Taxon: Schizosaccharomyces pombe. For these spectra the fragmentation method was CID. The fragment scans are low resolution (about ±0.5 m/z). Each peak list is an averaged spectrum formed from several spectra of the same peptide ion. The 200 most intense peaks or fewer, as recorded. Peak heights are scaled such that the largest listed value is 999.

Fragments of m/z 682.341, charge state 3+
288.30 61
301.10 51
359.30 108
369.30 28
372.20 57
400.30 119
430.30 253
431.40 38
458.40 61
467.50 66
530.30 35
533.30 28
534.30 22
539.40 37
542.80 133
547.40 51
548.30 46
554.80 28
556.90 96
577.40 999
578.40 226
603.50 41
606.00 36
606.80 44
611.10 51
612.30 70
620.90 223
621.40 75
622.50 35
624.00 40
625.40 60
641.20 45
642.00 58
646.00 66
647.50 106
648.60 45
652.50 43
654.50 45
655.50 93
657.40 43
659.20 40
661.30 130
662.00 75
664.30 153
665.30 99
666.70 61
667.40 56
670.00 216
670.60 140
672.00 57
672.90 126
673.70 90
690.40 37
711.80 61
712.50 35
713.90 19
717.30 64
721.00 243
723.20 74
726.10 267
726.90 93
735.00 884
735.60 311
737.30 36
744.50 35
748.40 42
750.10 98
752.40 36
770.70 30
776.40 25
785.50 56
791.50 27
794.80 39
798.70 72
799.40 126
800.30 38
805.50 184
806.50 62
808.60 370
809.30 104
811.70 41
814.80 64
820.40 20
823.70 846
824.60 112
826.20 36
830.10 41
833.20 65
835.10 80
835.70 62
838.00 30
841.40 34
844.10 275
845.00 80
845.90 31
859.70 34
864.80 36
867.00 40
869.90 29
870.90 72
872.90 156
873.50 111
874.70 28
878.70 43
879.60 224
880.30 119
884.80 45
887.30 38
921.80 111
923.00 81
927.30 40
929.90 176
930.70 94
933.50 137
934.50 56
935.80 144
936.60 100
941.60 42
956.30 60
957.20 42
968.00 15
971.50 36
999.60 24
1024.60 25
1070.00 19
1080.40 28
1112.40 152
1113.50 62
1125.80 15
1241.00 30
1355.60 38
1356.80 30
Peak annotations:
y2+ +LR 288.30
y3+ +A 359.30
y4+ +A 430.30
y5+ +F 577.40
y6+ +I 690.40
y7+ +D 805.50
y8+ +Q 933.50
y13++ 750.10
y14++ +F 823.70
y15++ +V 872.90
y16++ +N 929.90
b3+ +DAN 301.10
b4+ +V 400.30
b10+ 1112.40
b10++ 556.90
b12+ +QD 1355.60
b13++ +I 735.00
b14++ +F 808.60
b15++ +A 844.10
b16++ +A 879.60
b5-NH3+ 530.30
b13-H2O++ 726.10
b14-H2O++ 799.40
y11++ or b11++ 620.90
y4+ 13C 431.40
y5+ 13C 578.40
y7+ 13C 806.50
y8+ 13C 934.50
b10+ 13C 1113.50
Peptide matches:
1. DANVFEEHGIQDIFAALR [almost certain, 99%]
PTMs: none; Backbone bonds with an ion: 11 of 17; Organism: Schizosaccharomyces pombe; Residues the ladder does not order: D1-A2, E6-I10, L17-R18